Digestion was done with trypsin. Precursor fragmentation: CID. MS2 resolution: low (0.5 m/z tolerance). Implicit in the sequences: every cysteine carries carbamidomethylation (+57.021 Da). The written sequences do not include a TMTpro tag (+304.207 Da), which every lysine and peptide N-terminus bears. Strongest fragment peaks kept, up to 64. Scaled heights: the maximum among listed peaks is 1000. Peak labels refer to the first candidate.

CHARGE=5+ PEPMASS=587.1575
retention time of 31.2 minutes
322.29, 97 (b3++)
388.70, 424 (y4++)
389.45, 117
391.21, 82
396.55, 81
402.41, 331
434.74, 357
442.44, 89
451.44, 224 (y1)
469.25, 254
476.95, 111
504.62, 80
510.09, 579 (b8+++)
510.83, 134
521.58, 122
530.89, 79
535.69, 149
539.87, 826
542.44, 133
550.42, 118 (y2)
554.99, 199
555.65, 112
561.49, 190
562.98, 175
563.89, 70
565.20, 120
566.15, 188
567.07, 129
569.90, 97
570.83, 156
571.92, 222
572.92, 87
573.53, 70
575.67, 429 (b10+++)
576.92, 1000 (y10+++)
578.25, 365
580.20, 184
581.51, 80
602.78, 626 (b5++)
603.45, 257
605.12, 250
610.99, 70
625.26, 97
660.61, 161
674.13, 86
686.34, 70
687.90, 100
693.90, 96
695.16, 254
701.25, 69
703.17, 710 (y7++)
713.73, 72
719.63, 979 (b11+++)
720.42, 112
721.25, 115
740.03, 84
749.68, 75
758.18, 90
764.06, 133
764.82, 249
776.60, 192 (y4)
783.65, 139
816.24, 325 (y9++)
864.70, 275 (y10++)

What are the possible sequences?
HNSEKPPEPVKPEVK
Est. probability: 0.99

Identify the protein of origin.
Cysteine and histidine-rich domain-containing protein 1 (CHORDC1, Q9UHD1), residues 64 to 78.

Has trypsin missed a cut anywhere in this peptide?
None.